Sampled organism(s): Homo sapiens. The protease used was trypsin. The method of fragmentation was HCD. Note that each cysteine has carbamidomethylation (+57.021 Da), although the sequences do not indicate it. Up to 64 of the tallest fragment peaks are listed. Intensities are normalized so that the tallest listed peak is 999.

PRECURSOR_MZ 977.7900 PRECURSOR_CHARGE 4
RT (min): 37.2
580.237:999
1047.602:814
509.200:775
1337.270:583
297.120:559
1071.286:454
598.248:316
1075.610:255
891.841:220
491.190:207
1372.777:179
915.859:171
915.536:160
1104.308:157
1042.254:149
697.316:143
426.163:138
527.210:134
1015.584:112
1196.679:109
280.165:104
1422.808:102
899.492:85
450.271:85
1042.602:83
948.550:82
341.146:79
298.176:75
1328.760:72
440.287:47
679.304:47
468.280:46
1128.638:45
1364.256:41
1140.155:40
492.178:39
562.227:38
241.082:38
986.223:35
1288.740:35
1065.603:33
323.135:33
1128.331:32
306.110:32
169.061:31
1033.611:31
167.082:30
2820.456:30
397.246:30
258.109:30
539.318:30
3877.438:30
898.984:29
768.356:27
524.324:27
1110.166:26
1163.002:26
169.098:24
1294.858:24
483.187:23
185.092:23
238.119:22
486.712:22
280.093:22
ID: [-17.0265]-QGQETAVAPSLVAPALNKPKKPLTSSSAAPQRPISTQR
Confidence in the match: 90%
Next best: none
Mods: cyclisation to pyroglutamate on the N-terminus
Molecular formula: C170H287N51O54
Monoisotopic mass: 3907.1279 Da
From protein: Microtubule-associated protein RP/EB family member 1 (MAPRE1, Q15691)
Organism: Homo sapiens
Neutral mass: 3907.131 Da
Stretches of unproven order: Q1-G2, P9-L11, A15-L16, N17-K18, P19-K21, P22-R38
What each peak is: {"y(17) 2+": 898.984, "y(20) 2+": 1075.610, "y(22) 2+": 1196.679, "y(24) 2+": 1288.740, "y(25) 2+": 1337.270, "y(25) 3+": 891.841, "y(26) 2+": 1372.777, "y(26) 3+": 915.536, "y(27) 3+": 948.550, "y(30) 3+": 1047.602, "y(31) 3+": 1071.286, "y(32) 3+": 1104.308, "b(2)": 169.061, "b(3)": 297.120, "b(4)": 426.163, "b(5)": 527.210, "b(6)": 598.248, "b(7)": 697.316, "b(8)": 768.356, "y(25)-NH3 2+": 1328.760, "y(26)-NH3 2+": 1364.256, "b(3)-NH3": 280.093, "b(5)-H2O": 509.200, "b(6)-H2O": 580.237, "b(7)-H2O": 679.304, "internal PS-H2O": 167.082, "internal AP": 169.098, "internal PS": 185.092, "internal QE": 258.109, "internal PSL-H2O": 280.165, "internal PSL": 298.176, "internal PSLV": 397.246, "internal KPLT": 440.287, "internal PSLVA": 468.280, "internal PALNK": 524.324}